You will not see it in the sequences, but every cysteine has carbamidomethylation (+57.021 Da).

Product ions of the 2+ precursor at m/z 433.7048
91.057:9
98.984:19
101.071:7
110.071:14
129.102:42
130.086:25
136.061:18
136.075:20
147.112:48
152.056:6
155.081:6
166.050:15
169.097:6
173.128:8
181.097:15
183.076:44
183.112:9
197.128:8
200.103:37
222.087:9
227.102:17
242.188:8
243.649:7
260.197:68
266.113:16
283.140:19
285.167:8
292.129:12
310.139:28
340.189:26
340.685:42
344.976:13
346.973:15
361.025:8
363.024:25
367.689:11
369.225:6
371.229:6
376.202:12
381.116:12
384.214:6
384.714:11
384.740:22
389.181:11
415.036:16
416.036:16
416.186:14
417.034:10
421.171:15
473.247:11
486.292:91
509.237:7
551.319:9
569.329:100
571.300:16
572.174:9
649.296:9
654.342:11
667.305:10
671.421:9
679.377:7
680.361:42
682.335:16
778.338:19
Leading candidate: no peptide assigned
Precursor neutral mass: 865.395 Da

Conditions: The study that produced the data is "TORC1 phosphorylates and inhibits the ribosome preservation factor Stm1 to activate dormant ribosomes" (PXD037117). The study's record names Saccharomyces cerevisiae and Homo sapiens. Recorded for this sample: extract: phosphopeptides (Fe(III)-IMAC enrichment). Run on Orbitrap Fusion Lumos.